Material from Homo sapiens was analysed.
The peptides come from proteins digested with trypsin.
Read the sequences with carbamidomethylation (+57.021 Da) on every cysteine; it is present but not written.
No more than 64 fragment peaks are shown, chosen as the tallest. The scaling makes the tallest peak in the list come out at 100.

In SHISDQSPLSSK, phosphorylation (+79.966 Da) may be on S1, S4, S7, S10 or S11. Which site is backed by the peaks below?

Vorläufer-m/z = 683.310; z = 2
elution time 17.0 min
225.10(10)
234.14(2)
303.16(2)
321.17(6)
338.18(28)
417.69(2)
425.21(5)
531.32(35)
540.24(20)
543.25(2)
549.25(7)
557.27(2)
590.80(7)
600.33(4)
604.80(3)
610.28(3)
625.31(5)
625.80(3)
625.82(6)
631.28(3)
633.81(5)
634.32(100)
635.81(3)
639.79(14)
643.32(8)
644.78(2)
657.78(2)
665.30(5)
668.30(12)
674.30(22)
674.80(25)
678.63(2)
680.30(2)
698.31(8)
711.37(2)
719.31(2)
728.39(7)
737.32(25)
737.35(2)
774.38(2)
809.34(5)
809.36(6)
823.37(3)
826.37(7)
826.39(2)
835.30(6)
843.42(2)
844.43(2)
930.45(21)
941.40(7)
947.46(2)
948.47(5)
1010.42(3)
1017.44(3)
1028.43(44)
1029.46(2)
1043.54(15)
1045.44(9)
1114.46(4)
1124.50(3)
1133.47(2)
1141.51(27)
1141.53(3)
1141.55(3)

The modification must be on S7, not on S4, to fit b5 at 540.24, b6 at 668.30 and y6 at 698.31. y3 at 321.17, y5 at 531.32 and b9 at 1045.44 will fit S7 but will not fit S10. Agreement with y3 at 321.17, y5 at 531.32 and b9 at 1045.44 is found for S7 but not for S11. The location is S7: SHISDQS[Phospho]PLSSK.

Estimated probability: 0.99
Fragment ions:
* 321.17 = y3
* 531.32 = y5
* 698.31 = y6
* 826.37 = y7
* 941.40 = y8
* 1028.43 = y9
* 1141.51 = y10
* 639.79 = y11(2+)
* 225.10 = b2
* 338.18 = b3
* 425.21 = b4
* 540.24 = b5
* 668.30 = b6
* 835.30 = b7
* 1045.44 = b9
* 303.16 = y3-H2O
* 600.33 = y6-H3PO4
* 680.30 = y6-H2O
* 728.39 = y7-H3PO4
* 809.34 = y7-NH3
* 843.42 = y8-H3PO4
* 930.45 = y9-H3PO4
* 1010.42 = y9-H2O
* 1043.54 = y10-H3PO4
* 1124.50 = y10-NH3
* 590.80 = y11-H3PO4(2+)
* 631.28 = y11-NH3(2+)
* 737.32 = b7-H3PO4
* 417.69 = b8-H3PO4(2+)
* 947.46 = b9-H3PO4
* 1114.46 = b10-H2O
* 1017.44 = a9
* 634.32 = prec-H3PO4(2+)
* 674.30 = prec-H2O(2+)
* 674.80 = prec-NH3(2+)